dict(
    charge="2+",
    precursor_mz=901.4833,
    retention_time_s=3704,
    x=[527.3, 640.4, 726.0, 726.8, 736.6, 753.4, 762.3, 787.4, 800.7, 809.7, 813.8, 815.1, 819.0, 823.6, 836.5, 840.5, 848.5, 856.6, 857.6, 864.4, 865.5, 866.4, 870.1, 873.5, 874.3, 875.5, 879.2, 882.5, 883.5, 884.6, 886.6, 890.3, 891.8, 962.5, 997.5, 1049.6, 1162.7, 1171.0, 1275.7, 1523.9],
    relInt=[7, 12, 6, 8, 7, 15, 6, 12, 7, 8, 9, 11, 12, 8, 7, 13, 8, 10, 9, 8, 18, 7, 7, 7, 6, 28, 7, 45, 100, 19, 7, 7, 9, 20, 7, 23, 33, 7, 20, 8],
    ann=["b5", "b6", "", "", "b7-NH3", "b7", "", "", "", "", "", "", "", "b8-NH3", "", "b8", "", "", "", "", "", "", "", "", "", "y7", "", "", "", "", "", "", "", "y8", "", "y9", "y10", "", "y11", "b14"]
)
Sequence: ADLNIILSSPEQLELF (prob. 0.90)
PTMs: none
Elemental formula: C82H132N18O27
Share of listed intensity explained: 34%
Backbone bonds with an ion: 6 of 15
Source protein: Myb-binding protein 1A (MYBBP1A, Q9BQG0)
Location: 203-218
Measured neutral mass: 1800.952 Da
Termini: one end was not made by the enzyme
Residues whose order the peaks leave open: A1-I5, P10-E14, L15-F16

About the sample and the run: The sample was prepared from Homo sapiens. CARPID: dCasRx-guided biotin ligase labelling of lncRNA-proximal proteins in HEK293T cells, streptavidin enrichment of biotinylated proteins, digestion and quantitative LC-MS/MS. Sample details: strain: HEK293T; material: cells; treatment: bait: MALAT1-targeting guide RNA; method: CARPID proximity labelling, LC-MS/MS. Digestion was done with trypsin. The fragment scans are low resolution (about ±0.5 m/z).